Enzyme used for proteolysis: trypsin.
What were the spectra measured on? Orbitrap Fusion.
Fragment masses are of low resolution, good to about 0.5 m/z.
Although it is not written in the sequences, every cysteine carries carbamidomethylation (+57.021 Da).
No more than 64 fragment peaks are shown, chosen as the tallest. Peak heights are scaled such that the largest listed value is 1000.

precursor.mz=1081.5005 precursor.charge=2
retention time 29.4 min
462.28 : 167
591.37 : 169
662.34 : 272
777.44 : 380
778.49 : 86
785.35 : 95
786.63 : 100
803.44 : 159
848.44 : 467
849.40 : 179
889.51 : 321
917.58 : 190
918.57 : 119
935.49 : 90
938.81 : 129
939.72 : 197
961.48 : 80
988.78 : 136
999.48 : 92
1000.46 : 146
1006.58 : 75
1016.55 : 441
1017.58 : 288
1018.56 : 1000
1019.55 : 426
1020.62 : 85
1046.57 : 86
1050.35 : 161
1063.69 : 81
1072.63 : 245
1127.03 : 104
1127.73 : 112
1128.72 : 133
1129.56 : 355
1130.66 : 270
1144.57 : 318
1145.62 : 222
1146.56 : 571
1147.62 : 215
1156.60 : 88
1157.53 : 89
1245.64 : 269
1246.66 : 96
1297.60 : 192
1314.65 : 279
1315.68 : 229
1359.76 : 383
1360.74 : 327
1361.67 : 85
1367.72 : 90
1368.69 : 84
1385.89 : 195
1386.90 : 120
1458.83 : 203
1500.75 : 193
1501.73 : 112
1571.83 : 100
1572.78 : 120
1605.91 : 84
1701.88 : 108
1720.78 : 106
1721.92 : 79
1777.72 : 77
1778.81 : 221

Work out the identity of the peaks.
462.28 is y4; 591.37 is y5 +E; 662.34 is y6 +A; 777.44 is y7 +D; 848.44 is y8 +A; 961.48 is y9 +L; 1018.56 is y10 +G; 1146.56 is y11 +Q; 1245.64 is y12 +V; 1359.76 is y13 +N; 1458.83 is y14 +V; 1605.91 is y15 +M(ox); 1720.78 is y16 +D; 1777.72 is y17 +G; 988.78 is y19^2 +VV; 803.44 is b8; 917.58 is b9 +N; 1016.55 is b10 +V; 1144.57 is b11 +Q; 1314.65 is b13 +GL; 1385.89 is b14 +A; 1500.75 is b15 +D; 1571.83 is b16 +A; 1129.56 is y11-17; 785.35 is b8-18; 999.48 is b10-17; 1297.60 is b13-17; 1367.72 is b14-18; 889.51 is y17^2 or a9; 1072.63 is prec-18^2; 778.49 is y7 isotope; 849.40 is y8 isotope; 918.57 is b9 isotope; 1017.58 is b10 isotope; 1019.55 is y10 isotope; 1130.66 is y11-17 isotope; 1145.62 is b11 isotope; 1147.62 is y11 isotope; 1246.66 is y12 isotope; 1315.68 is b13 isotope; 1360.74 is y13 isotope; 1386.90 is b14 isotope; 1501.73 is b15 isotope; 1572.78 is b16 isotope; 1721.92 is y16 isotope

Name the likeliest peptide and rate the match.
ADVVGDM(ox)VNVQGLADAEDEAK, near certain

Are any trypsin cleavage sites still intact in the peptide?
Missed cleavages: none.

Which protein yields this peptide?
FprA family A-type flavoprotein (B2M23_13885, A0AAC9QVL5), residues 362 to 382; number of other genes with the same peptide: 2.

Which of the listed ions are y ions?
y4, y5, y6, y7, y8, y9, y10, y11, y12, y13, y14, y15, y16, y17 and y19.

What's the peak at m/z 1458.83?
What appears at m/z 1458.83 is y14, namely the last 14 residues (VNVQGLADAEDEAK), charge 1+.